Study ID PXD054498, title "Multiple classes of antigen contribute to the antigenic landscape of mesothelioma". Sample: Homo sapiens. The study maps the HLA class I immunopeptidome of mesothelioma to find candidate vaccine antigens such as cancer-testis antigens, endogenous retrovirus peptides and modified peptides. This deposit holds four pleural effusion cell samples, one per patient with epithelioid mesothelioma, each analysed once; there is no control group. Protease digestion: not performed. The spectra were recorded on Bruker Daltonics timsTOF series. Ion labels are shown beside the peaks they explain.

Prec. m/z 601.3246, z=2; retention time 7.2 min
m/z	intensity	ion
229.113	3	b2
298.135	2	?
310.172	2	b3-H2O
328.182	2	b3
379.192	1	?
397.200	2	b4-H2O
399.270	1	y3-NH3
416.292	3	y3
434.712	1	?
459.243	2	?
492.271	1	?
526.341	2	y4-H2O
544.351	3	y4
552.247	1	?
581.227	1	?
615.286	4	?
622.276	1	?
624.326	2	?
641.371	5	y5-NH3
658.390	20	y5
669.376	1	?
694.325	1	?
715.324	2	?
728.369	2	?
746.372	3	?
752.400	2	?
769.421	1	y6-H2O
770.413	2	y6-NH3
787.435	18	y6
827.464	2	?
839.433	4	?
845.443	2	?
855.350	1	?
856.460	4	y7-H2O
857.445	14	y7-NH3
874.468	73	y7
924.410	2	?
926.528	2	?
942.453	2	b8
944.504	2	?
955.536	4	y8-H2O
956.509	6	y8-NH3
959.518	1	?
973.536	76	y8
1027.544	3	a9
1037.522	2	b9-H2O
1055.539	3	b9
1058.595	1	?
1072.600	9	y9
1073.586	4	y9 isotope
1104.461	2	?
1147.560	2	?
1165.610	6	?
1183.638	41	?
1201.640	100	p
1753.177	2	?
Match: EVVSENQRLK
Confidence in the match: high, 99%
Precursor error: -9.6 ppm
Intensity explained: 79%
Backbone bonds with an ion: 9 of 9
From protein: Cyclic AMP-dependent transcription factor ATF-6 alpha (ATF6, P18850)
Residues: 361-370
Protein's organism: Homo sapiens
Precursor neutral mass: 1200.635 Da
Order not fixed by the main ion series: none